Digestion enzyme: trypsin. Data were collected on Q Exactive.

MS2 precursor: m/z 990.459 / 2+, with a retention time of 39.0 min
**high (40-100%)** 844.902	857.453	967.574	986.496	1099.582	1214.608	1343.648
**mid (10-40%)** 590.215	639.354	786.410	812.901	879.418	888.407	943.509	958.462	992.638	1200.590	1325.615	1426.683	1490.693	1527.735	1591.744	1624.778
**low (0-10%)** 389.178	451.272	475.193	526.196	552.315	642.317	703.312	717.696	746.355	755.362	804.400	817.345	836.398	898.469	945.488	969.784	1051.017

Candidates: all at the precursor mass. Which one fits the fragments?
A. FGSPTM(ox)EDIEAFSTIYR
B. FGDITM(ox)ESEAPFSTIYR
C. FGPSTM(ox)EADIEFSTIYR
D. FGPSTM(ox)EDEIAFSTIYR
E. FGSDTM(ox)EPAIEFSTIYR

Answer: A
The counts of b and y ions that match are 14 for A, 5 for B, 10 for C, 12 for D and 7 for E.

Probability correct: 99%
Assignments: b4+ at 389.178, y3+ at 451.272, y4+ at 552.315, int. PTM(ox)ED at 590.215, y5+ at 639.354, y6+ at 786.410, y14-CH4SO++ at 812.901, y14-NH3++ at 836.398, y14++ at 844.902, y7+ at 857.453, y15-H2O++ at 879.418, y15++ at 888.407, p-CH4SO++ at 958.462, y8+ at 986.496, y9+ at 1099.582, y10+ at 1214.608, y11-H2O+ at 1325.615, y11+ at 1343.648, y12-CH4SO+ at 1426.683, y12+ at 1490.693, y13-CH4SO+ at 1527.735, y13+ at 1591.744